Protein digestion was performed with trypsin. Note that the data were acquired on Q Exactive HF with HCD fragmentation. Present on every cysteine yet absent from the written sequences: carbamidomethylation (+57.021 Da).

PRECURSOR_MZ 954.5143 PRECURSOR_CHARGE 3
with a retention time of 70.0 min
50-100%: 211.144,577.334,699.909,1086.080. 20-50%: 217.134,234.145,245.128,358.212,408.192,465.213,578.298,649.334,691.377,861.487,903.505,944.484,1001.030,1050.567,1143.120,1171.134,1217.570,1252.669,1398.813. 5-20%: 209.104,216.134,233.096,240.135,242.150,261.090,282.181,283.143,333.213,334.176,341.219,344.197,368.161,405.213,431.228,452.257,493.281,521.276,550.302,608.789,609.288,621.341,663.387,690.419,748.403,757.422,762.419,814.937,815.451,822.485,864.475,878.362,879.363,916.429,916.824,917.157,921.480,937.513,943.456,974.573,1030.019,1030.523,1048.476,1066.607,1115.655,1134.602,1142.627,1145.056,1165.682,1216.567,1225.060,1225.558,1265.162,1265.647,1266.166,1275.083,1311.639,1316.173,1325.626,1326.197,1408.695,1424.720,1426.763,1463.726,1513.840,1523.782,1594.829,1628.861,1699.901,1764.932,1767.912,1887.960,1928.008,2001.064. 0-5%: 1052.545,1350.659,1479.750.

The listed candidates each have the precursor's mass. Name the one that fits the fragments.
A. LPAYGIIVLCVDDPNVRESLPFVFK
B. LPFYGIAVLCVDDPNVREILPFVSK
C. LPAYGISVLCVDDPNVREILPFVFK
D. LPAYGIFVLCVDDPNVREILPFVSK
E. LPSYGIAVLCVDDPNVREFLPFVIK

Choose B, LPFYGIAVLCVDDPNVREILPFVSK. For the b and y ions, the match counts are 3 for A, 33 for B, 3 for C, 27 for D and 2 for E.

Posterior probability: 0.99
Peak identities: b2 211.144; y2-H2O 216.134; int(PF-CO) 217.134; y2 234.145; int(GIA) 242.150; int(PF) 245.128; y3 333.213; int(YGI) 334.176; int(GIAV) 341.219; int(PFV) 344.197; b3 358.212; int(FYG) 368.161; int(YGIA) 405.213; int(PFY) 408.192; int(PFVS) 431.228; int(PFYG) 465.213; a4 493.281; b4 521.276; a5 550.302; y5 577.334; b5 578.298; int(PFYGIA) 649.334; a6 663.387; y6 690.419; b6 691.377; y12^2 699.909; y13^2 757.422; b7 762.419; y14^2 814.937; b8 861.487; y15^2 864.475; y24^3 916.824; y24^3 M+1 917.157; y16^2 944.484; b9 974.573; y17^2 1001.030; b18^2 1030.019; b18^2 M+1 1030.523; y18^2 1050.567; y19^2 1086.080; b10 1134.602; y20^2 1142.627; y20^2 M+1 1143.120; y21^2 1171.134; y22^2 1252.669; b22^2 1265.162; y23^2 1326.197; y12 1398.813; b13 1463.726; y13 1513.840; y14 1628.861; y16 1887.960; y17 2001.064